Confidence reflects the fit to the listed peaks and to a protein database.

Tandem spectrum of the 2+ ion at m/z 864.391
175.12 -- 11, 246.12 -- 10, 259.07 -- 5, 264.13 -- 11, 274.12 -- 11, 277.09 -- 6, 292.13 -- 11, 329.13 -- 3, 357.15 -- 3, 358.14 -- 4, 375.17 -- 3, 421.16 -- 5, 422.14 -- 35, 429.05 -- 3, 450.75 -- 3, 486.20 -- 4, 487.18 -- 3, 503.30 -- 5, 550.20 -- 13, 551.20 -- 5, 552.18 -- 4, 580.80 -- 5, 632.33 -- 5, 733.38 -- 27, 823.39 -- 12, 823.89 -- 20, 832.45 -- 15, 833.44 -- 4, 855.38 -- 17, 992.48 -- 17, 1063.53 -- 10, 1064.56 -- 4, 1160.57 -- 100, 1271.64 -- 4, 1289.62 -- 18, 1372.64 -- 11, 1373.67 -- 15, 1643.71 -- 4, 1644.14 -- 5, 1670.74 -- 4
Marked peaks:
y1	175.12
y4	503.30
y5	632.33
y6	733.38
y7	832.45
y8	992.48
y9	1063.53
y10	1160.57
y10++	580.80
y11	1289.62
b2	292.13
b2-H2O	274.12
b3-CH4SO	375.17
b3-H2O	421.16
b3-NH3	422.14
b4-H2O	550.20
a2	264.13
precursor-H2O++	855.38
int M(ox)E-H2O	259.07
int M(ox)E	277.09
int PAC(cam)	329.13
Proposed peptide: QYM(ox)EPAC(cam)VTENTLR (very strong, 99%)
Modified residues: oxidation on M3 and carbamidomethylation on C7
Matched intensity: 73%
Cleavages seen: 10 of 13
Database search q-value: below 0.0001
Protein: L-glutamate gamma-semialdehyde dehydrogenase (B9G79_12515, A0A1Z3NA48)
Position in protein: 961-974
Species: Bdellovibrio bacteriovorus
Measured neutral mass: 1726.767 Da

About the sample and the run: Conditions of this sample: organism: Bdellovibrio bacteriovorus; material: cells; extract: whole cell extract; method: Q Exactive, HCD, 120 min gradient. Enzyme used for proteolysis: trypsin. The data were collected using HCD fragmentation.